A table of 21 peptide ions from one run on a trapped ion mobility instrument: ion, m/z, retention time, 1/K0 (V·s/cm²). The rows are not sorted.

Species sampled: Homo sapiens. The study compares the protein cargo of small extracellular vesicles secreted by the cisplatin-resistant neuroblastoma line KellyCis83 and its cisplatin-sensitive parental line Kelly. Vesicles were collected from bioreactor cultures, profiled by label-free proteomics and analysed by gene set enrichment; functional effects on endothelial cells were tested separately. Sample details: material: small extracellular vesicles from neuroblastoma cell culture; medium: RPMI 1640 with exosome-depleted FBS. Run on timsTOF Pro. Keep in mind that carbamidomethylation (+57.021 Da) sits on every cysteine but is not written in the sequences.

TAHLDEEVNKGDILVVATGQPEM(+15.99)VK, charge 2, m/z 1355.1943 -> 1/K0 1.296, RT 31.2 min
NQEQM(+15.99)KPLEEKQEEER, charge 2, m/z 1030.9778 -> 1/K0 1.114, RT 9.4 min
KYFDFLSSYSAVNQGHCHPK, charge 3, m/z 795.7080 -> 1/K0 1.025, RT 29.7 min
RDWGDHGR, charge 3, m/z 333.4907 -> 1/K0 0.673, RT 8.9 min
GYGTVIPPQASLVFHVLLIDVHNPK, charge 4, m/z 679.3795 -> 1/K0 0.939, RT 56.1 min
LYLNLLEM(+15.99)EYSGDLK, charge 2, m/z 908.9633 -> 1/K0 1.113, RT 47.6 min
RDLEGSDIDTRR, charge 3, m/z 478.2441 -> 1/K0 0.793, RT 10.5 min
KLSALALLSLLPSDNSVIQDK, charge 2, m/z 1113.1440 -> 1/K0 1.253, RT 54.1 min
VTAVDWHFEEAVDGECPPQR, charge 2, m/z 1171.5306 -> 1/K0 1.229, RT 34.4 min
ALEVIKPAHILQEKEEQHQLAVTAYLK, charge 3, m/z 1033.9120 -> 1/K0 1.140, RT 34.4 min
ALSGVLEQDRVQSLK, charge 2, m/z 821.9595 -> 1/K0 1.094, RT 26.4 min
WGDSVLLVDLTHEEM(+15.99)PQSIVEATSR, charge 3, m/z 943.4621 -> 1/K0 1.000, RT 48.3 min
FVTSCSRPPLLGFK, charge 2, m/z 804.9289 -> 1/K0 1.091, RT 31.8 min
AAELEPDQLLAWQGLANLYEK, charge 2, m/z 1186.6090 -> 1/K0 1.255, RT 56.5 min
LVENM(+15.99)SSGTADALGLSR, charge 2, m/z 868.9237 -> 1/K0 1.071, RT 26.2 min
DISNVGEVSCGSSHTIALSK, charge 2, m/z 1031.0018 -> 1/K0 1.271, RT 26.2 min
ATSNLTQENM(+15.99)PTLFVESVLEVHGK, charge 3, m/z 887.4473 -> 1/K0 1.071, RT 46.0 min
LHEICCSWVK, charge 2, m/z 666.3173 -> 1/K0 0.953, RT 21.4 min
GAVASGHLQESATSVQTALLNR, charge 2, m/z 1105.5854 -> 1/K0 1.230, RT 30.5 min
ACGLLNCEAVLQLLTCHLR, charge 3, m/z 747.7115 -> 1/K0 1.004, RT 54.9 min
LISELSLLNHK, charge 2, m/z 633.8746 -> 1/K0 0.973, RT 32.4 min